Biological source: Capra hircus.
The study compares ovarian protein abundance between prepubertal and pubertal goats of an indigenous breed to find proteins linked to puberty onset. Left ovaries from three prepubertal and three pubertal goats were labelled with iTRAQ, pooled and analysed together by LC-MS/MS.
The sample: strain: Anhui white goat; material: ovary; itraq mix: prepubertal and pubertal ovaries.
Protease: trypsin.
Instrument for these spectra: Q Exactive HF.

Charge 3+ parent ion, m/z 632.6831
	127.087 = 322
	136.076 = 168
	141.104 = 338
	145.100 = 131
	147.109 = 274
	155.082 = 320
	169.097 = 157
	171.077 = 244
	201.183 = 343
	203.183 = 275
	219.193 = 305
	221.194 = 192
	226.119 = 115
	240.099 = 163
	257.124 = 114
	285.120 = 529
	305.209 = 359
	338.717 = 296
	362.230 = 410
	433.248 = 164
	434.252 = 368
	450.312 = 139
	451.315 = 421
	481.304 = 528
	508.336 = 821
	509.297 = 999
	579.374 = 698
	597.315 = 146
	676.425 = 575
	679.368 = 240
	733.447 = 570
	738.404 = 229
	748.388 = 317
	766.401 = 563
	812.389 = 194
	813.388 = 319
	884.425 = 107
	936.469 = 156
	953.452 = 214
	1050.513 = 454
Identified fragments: 451.315 = y1+ | 508.336 = y2+ | 579.374 = y3+ | 676.425 = y4+ | 338.717 = y4++ | 733.447 = y5+ | 362.230 = b1+ | 509.297 = b2+ | 679.368 = b4+ | 766.401 = b5+ | 936.469 = b7+ | 1050.513 = b8+ | 748.388 = b5-H2O+ | 481.304 = a2+ | 738.404 = a5+ | 127.087 = int GP-CO | 155.082 = int GP | 169.097 = int PA | 171.077 = int P(+15.99)G | 226.119 = int GPA | 285.120 = int P(+15.99)GN | 305.209 = tag ion
First choice: (+304.21)-GFP(+15.99)GSP(+15.99)GNIGPAGK(+304.21)
Estimated probability: 0.75
Alternative assignments: none of these (0.25)